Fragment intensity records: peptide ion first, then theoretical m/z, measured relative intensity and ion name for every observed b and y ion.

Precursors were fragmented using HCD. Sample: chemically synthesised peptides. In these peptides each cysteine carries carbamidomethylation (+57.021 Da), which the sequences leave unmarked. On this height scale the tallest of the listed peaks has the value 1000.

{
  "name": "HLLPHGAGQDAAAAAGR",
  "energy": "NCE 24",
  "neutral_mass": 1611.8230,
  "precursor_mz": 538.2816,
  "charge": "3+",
  "peaks": [[175.119,20,"y1"],[232.140,54,"y2"],[251.150,611,"b2"],[299.677,299,"b5++"],[303.178,109,"y3"],[328.187,387,"b6++"],[363.706,517,"b7++"],[364.234,97,"b3"],[374.215,337,"y4"],[392.217,277,"b8++"],[415.709,49,"y9++"],[444.220,27,"y10++"],[445.252,593,"y5"],[456.246,616,"b9++"],[461.287,27,"b4"],[508.249,196,"y12++"],[513.759,1000,"b10++"],[516.289,723,"y6"],[549.278,891,"b11++"],[576.779,400,"y13++"],[584.797,722,"b12++"],[587.326,568,"y7"],[598.346,324,"b5"],[620.315,328,"b13++"],[625.305,489,"y14++"],[655.834,103,"b14++"],[681.847,956,"y15++"],[691.352,43,"b15++"],[702.353,580,"y8"],[719.863,20,"b16++"],[726.405,21,"b7"],[738.389,595,"y16++"],[783.426,26,"b8"],[830.411,106,"y9"],[887.433,365,"y10"],[911.485,20,"b9"],[958.470,119,"y11"],[1015.492,241,"y12"]]
}

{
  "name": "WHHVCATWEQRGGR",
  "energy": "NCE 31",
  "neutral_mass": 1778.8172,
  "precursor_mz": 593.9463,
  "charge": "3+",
  "peaks": [[175.119,15,"y1"],[232.140,7,"y2"],[287.164,46,"y5++"],[289.162,9,"y3"],[324.146,330,"b2"],[351.686,5,"y6++"],[444.725,8,"y7++"],[461.204,51,"b3"],[495.249,9,"y8++"],[530.768,18,"y9++"],[560.273,6,"b4"],[573.322,13,"y5"],[610.783,140,"y10++"],[660.317,271,"y11++"],[702.364,5,"y6"],[728.847,1000,"y12++"],[797.376,33,"y13++"]]
}

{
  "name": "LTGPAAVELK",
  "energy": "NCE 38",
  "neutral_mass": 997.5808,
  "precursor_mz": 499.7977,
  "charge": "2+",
  "peaks": [[147.113,812,"y1"],[215.139,559,"b2"],[260.197,945,"y2"],[272.160,19,"b3"],[364.221,1000,"y7++"],[389.239,498,"y3"],[392.732,65,"y8++"],[440.250,60,"b5"],[443.256,5,"y9++"],[488.308,535,"y4"],[511.287,35,"b6"],[559.345,672,"y5"],[610.356,74,"b7"],[630.382,689,"y6"],[727.435,324,"y7"],[739.398,26,"b8"],[784.456,714,"y8"],[885.504,289,"y9"]]
}

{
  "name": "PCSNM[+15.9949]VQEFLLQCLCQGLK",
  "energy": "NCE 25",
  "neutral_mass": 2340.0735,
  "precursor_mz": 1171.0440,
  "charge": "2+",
  "peaks": [[258.091,121,"b2"],[317.218,147,"y3"],[345.123,95,"b3"],[605.308,152,"y5"],[606.201,161,"b5"],[705.269,409,"b6"],[718.392,135,"y6"],[833.328,156,"b7"],[878.422,668,"y7"],[962.371,163,"b8"],[1006.481,771,"y8"],[1109.439,293,"b9"],[1119.565,1000,"y9"],[1222.523,496,"b10"],[1232.649,475,"y10"],[1335.607,542,"b11"],[1379.717,546,"y11"],[1463.666,328,"b12"],[1508.760,445,"y12"],[1636.819,619,"y13"]]
}

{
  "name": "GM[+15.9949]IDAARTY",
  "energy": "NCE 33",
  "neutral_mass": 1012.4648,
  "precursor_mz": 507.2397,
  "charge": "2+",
  "peaks": [[182.081,49,"y1"],[205.064,643,"b2"],[283.129,39,"y2"],[318.148,33,"b3"],[433.175,13,"b4"],[439.230,72,"y3"],[478.729,11,"y8++"],[504.212,6,"b5"],[510.267,194,"y4"],[581.304,644,"y5"],[696.331,1000,"y6"],[731.350,18,"b7"],[809.415,924,"y7"],[832.398,6,"b8"]]
}

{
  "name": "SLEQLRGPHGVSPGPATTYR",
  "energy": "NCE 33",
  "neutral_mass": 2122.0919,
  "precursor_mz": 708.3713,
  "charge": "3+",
  "peaks": [[175.119,105,"y1"],[201.123,280,"b2"],[330.166,69,"b3"],[338.182,23,"y2"],[354.687,180,"y6++"],[383.198,30,"y7++"],[392.719,24,"b7++"],[431.725,341,"y8++"],[439.230,45,"y3"],[441.246,12,"b8++"],[458.225,35,"b4"],[475.241,88,"y9++"],[509.775,426,"b9++"],[538.286,1000,"b10++"],[540.278,82,"y4"],[571.309,17,"b5"],[587.820,299,"b11++"],[611.315,60,"y5"],[621.815,20,"y12++"],[631.336,302,"b12++"],[670.341,14,"y13++"],[679.862,21,"b13++"],[698.852,17,"y14++"],[708.367,562,"y6"],[708.373,562,"b14++"],[727.410,73,"b6"],[765.389,241,"y7"],[776.903,46,"y15++"],[784.431,91,"b7"],[792.418,12,"b16++"],[833.445,57,"y16++"],[862.442,634,"y8"],[881.484,21,"b8"],[893.466,6,"b18++"],[897.474,90,"y17++"],[949.474,376,"y9"],[961.995,189,"y18++"],[1018.537,61,"y19++"],[1018.543,61,"b9"],[1048.542,56,"y10"],[1075.564,28,"b10"],[1105.564,137,"y11"],[1174.633,42,"b11"],[1242.623,15,"y12"],[1261.665,55,"b12"],[1396.697,6,"y14"],[1415.739,6,"b14"]]
}

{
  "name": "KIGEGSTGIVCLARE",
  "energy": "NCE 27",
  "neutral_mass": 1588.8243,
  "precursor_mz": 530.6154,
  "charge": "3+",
  "peaks": [[148.060,71,"y1"],[242.186,9,"b2"],[244.645,21,"y4++"],[299.208,4,"b3"],[304.162,76,"y2"],[324.660,228,"y5++"],[365.690,37,"b8++"],[374.195,298,"y6++"],[375.199,324,"y3"],[422.232,56,"b9++"],[428.250,17,"b4"],[430.737,9,"y7++"],[471.766,31,"b10++"],[485.272,11,"b5"],[488.283,409,"y4"],[551.782,17,"b11++"],[572.304,16,"b6"],[643.842,4,"b13++"],[648.313,1000,"y5"],[673.352,28,"b7"],[721.893,43,"b14++"],[730.373,456,"b8"],[731.372,134,"y14++"],[747.382,463,"y6"],[843.457,513,"b9"],[860.466,14,"y7"],[917.487,18,"y8"],[942.525,110,"b10"],[1102.556,22,"b11"]]
}

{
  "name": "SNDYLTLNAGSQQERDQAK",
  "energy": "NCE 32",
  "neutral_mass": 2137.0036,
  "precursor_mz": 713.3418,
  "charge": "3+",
  "peaks": [[147.113,82,"y1"],[202.082,340,"b2"],[218.150,80,"y2"],[317.109,696,"b3"],[346.208,66,"y3"],[461.235,33,"y4"],[480.173,85,"b4"],[545.268,39,"y9++"],[573.779,122,"y10++"],[593.257,35,"b5"],[609.297,167,"y11++"],[617.337,78,"y5"],[666.319,485,"y12++"],[694.304,17,"b6"],[722.861,402,"y13++"],[746.379,59,"y6"],[773.384,1000,"y14++"],[829.926,581,"y15++"],[839.395,9,"b15++"],[874.438,64,"y7"],[911.458,218,"y16++"],[968.972,245,"y17++"],[1002.496,47,"y8"],[1089.528,60,"y9"],[1146.550,202,"y10"],[1217.587,113,"y11"],[1331.630,119,"y12"],[1444.714,39,"y13"],[1545.762,23,"y14"]]
}

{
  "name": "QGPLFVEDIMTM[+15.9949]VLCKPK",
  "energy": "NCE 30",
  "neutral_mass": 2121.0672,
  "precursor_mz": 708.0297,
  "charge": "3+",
  "peaks": [[147.113,45,"y1"],[186.087,44,"b2"],[244.166,150,"y2"],[283.140,36,"b3"],[372.261,34,"y3"],[496.767,113,"y8++"],[532.291,133,"y4"],[562.287,123,"y9++"],[618.829,47,"y10++"],[645.375,135,"y5"],[676.343,123,"y11++"],[740.864,405,"y12++"],[744.444,162,"y6"],[790.398,1000,"y13++"],[863.932,770,"y14++"],[886.430,34,"b8"],[891.479,137,"y7"],[920.474,60,"y15++"],[969.001,235,"y16++"],[992.527,197,"y8"],[997.512,113,"y17++"],[1123.567,178,"y9"],[1351.678,42,"y11"]]
}

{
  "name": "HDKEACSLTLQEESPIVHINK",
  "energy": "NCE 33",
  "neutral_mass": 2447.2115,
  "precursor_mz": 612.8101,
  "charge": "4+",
  "peaks": [[147.113,584,"y1"],[253.093,162,"b2"],[261.156,573,"y2"],[374.240,243,"y3"],[381.188,113,"b3"],[410.756,768,"y7++"],[414.669,135,"b7++"],[454.272,215,"y8++"],[511.299,948,"y4"],[521.735,821,"b9++"],[578.277,339,"b10++"],[581.268,273,"b5"],[610.367,728,"y5"],[647.344,186,"y11++"],[706.827,408,"b12++"],[723.451,279,"y6"],[820.504,1000,"y7"],[907.536,473,"y8"],[1036.579,209,"y9"],[1042.462,287,"b9"],[1165.621,176,"y10"]]
}

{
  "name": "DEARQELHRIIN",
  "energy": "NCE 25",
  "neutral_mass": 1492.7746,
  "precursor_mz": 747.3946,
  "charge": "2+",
  "peaks": [[133.061,44,"y1"],[245.077,40,"b2"],[472.215,56,"b4"],[568.284,99,"b9++"],[624.826,89,"b10++"],[625.360,1000,"y10++"],[681.368,755,"b11++"],[689.881,900,"y11++"],[729.316,115,"b6"],[765.473,62,"y6"]]
}

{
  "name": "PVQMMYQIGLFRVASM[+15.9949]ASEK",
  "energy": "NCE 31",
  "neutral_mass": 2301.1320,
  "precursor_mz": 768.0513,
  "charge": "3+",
  "peaks": [[147.113,394,"y1"],[197.128,796,"b2"],[325.187,906,"b3"],[363.187,115,"y3"],[434.225,113,"y4"],[456.228,271,"b4"],[587.268,109,"b5"],[656.340,130,"y12++"],[712.882,171,"y13++"],[776.911,368,"y14++"],[858.443,724,"y15++"],[923.963,594,"y16++"],[989.483,894,"y17++"],[1053.513,1000,"y18++"],[1103.047,225,"y19++"]]
}